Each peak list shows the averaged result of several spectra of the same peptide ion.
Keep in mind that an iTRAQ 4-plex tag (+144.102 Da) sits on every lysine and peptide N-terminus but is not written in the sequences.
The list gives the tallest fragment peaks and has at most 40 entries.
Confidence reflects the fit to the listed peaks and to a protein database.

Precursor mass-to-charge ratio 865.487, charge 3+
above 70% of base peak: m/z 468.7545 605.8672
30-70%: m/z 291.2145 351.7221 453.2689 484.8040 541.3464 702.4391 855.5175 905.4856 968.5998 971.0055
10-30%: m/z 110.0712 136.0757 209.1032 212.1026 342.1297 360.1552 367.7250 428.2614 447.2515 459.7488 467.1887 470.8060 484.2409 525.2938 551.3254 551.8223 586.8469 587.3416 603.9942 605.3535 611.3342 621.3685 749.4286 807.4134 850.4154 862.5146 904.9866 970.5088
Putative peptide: VRVPTTGIIEYPFDLQSVIFR, probability 0.90
Matched intensity: 34% | Bonds covered: 8 of 20
Ion assignments:
imm. Y 136.0757
int(PFD) 360.1552
b7++ 428.2614
b8++ 484.8040
b9++ 541.3464
b10++ 605.8672
y10++ 611.3342
y5 621.3685
y6 749.4286
b7 855.5175
y7 862.5146
b8 968.5998

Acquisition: The sample comes from Plasmodium falciparum. These are HCD spectra.